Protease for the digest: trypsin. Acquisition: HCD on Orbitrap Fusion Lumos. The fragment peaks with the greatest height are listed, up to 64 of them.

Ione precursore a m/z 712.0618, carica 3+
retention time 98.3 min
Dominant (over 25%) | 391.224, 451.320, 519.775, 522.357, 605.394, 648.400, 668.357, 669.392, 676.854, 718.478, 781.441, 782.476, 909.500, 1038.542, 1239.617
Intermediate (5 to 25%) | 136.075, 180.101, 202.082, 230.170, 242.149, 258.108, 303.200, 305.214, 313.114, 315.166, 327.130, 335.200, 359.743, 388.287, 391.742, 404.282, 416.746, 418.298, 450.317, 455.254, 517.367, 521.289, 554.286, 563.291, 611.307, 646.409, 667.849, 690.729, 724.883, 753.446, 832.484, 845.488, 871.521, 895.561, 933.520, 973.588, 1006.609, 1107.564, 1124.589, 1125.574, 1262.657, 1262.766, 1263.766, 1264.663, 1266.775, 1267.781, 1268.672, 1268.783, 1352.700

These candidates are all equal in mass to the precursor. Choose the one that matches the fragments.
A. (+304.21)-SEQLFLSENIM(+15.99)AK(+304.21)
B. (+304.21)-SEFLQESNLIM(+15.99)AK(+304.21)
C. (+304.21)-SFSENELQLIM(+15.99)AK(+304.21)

B ((+304.21)-SEFLQESNLIM(+15.99)AK(+304.21)). b and y ions matched: 9 for A, 15 for B and 9 for C.

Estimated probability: 99%
Fragment annotation:
mz,ion
451.320,y1
522.357,y2
669.392,y3
335.200,y3++
782.476,y4
391.742,y4++
895.561,y5
521.289,b2
668.357,b3
781.441,b4
909.500,b5
1038.542,b6
1125.574,b7
1239.617,b8
1352.700,b9
605.394,y3-CH4SO
303.200,y3-CH4SO++
718.478,y4-CH4SO
359.743,y4-CH4SO++
1107.564,b7-H2O
753.446,a4
690.729,parent-CH4SO+++
202.082,internal SN
242.149,internal LQ
258.108,internal QE
315.166,internal SNL
305.214,intact tag